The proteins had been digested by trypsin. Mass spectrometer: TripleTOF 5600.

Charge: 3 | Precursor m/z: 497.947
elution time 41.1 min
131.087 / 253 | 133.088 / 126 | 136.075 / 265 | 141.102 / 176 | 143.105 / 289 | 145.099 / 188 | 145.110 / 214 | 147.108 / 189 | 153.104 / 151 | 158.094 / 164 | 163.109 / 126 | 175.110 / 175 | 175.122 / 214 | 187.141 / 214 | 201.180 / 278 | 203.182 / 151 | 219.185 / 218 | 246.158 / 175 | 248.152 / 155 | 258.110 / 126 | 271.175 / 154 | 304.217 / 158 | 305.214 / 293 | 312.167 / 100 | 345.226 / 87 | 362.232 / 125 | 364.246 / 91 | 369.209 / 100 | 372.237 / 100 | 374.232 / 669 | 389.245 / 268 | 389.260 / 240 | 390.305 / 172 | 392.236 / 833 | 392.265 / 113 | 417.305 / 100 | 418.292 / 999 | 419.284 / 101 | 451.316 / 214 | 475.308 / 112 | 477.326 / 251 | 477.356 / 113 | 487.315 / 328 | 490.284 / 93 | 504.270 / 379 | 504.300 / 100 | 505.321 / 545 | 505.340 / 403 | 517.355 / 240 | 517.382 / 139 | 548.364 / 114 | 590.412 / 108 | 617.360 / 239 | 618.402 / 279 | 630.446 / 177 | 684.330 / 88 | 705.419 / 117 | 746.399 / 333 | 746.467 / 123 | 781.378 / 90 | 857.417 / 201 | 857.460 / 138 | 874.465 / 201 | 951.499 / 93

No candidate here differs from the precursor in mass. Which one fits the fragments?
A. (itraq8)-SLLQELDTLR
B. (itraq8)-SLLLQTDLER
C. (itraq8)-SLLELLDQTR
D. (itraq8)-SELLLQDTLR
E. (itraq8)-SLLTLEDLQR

Result: A, (itraq8)-SLLQELDTLR. Matches among the b and y ions: 9 for A, 4 for B, 4 for C, 3 for D and 4 for E.

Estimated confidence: almost certain
Marked peaks: 175.122 (y1), 389.245 (y3), 504.270 (y4), 617.360 (y5), 746.399 (y6), 874.465 (y7), 392.236 (b1), 505.321 (b2), 618.402 (b3), 746.467 (b4), 158.094 (y1-NH3), 271.175 (y2-NH3), 857.417 (y7-NH3), 487.315 (b2-H2O), 364.246 (a1), 477.326 (a2), 590.412 (a3)